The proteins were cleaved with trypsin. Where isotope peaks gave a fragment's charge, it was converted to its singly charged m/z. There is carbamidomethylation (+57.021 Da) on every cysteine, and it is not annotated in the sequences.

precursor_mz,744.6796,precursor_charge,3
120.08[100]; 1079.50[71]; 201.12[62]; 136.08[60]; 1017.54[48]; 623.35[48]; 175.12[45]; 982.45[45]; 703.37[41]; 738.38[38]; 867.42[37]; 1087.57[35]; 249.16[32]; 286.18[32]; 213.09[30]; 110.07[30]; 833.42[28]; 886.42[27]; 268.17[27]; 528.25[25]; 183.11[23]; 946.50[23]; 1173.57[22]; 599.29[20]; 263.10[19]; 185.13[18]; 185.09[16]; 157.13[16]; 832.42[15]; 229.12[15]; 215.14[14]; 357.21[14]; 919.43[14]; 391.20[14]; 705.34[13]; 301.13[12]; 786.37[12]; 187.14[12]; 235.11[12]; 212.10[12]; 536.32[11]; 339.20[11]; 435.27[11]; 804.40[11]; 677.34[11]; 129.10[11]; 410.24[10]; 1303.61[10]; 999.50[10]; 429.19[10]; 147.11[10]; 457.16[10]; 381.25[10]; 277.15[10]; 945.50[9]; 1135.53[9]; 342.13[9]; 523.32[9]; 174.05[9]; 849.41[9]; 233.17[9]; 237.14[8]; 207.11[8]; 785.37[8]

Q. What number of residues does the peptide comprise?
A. Peptide length = 18 residues.

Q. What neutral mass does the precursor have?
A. In daltons, 2231.017, from (m/z − 1.00728) × 3.

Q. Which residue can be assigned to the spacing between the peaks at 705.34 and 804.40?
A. The observed gap, 99.06, agrees with the residue mass of valine (V), 99.07.

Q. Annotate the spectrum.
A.
mz,ion
110.07,Imm-H
120.08,Imm-F
136.08,Imm-Y
175.12,y1
185.09,internal-SP
207.11,internal-FS-CO
213.09,internal-PD
235.11,internal-FS
237.14,internal-HV
249.16,a2
263.10,internal-DF
277.15,b2
301.13,internal-YH
342.13,internal-PDE
429.19,internal-QYH
435.27,y3
457.16,internal-PDED
528.25,internal-QYHV
536.32,y4
623.35,y5
677.34,a5
705.34,b5
738.38,y6
804.40,b6
849.41,y7-H2O
867.42,y7
919.43,b7
982.45,y8
1079.50,y9
1135.53,b9-H2O

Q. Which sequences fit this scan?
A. LYQYHVDFSPDEDSTFIR
Estimated confidence: 99%

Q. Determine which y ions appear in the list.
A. y1, y3, y4, y5, y6, y7, y8 and y9.